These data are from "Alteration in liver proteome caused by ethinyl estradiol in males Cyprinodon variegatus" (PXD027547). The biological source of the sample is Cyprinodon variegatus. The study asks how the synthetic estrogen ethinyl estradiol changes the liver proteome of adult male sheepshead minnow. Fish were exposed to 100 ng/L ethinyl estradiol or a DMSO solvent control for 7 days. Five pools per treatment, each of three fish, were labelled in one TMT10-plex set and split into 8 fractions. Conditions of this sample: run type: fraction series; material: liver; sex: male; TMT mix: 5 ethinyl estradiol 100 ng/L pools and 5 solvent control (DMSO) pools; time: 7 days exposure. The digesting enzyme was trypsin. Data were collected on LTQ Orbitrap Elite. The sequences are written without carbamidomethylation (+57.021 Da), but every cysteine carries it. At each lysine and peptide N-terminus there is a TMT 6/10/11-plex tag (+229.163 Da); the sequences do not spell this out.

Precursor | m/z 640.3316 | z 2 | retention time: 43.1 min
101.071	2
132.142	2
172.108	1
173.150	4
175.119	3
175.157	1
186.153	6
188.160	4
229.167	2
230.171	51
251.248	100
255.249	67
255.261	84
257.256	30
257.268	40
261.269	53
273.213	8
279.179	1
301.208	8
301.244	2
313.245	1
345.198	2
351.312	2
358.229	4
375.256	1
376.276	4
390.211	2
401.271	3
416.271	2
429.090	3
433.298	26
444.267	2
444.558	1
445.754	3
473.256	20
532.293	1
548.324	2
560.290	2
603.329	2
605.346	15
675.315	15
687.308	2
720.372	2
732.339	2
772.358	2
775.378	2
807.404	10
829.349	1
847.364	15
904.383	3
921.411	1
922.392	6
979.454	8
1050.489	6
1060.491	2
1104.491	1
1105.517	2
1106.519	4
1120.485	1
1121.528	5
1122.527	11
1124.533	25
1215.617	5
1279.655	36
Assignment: AGDSDGDGK
Chance of being right: 99%
Precursor error: +2.3 ppm | Bonds covered: 8 of 8 | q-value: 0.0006 | Neutral mass: 1278.649 Da
Ion assignments: [(230.171, "cleaved tag"), (273.213, "a1"), (301.208, "b1"), (358.229, "b2"), (376.276, "y1"), (416.271, "y2-NH3"), (433.298, "y2"), (473.256, "b3"), (532.293, "a4"), (548.324, "y3"), (560.290, "b4"), (605.346, "y4"), (675.315, "b5"), (720.372, "y5"), (732.339, "b6"), (807.404, "y6"), (829.349, "b7-H2O"), (847.364, "b7"), (904.383, "b8"), (979.454, "y8"), (1279.655, "precursor")]